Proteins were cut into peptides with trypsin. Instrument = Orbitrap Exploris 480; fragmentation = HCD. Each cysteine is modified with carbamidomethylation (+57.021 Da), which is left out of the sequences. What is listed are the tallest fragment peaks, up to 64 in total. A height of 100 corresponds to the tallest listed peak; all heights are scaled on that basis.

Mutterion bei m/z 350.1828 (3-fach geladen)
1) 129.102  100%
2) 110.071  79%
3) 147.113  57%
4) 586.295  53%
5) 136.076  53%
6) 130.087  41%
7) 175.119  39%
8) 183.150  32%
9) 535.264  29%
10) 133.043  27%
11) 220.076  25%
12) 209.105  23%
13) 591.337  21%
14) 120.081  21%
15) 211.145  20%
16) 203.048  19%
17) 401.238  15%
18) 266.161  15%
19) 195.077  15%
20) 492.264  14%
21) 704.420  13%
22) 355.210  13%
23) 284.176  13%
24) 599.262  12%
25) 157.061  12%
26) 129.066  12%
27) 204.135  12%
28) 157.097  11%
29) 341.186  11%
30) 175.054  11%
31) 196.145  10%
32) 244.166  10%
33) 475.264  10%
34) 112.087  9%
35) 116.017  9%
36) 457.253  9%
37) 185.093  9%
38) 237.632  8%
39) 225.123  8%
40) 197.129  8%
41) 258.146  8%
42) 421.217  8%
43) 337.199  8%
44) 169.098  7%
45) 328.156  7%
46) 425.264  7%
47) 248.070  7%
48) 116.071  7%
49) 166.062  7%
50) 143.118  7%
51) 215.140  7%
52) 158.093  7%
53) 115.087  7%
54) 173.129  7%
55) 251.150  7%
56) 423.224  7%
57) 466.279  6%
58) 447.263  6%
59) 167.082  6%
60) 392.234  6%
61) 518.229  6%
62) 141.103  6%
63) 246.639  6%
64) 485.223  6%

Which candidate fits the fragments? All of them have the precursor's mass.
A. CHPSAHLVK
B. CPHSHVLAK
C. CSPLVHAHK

C
Matches (b and y ions) = 1 for A, 1 for B and 9 for C.

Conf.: 99%
Fragment matches: 147.113: y1+, 284.176: y2+, 355.210: y3+, 492.264: y4+, 246.639: y4++, 591.337: y5+, 704.420: y6+, 401.238: y7++, 248.070: b2+, 129.102: y1-H2O+, 130.087: y1-NH3+, 266.161: y2-H2O+, 337.199: y3-H2O+, 133.043: a1+, 220.076: a2+, 110.071: imm H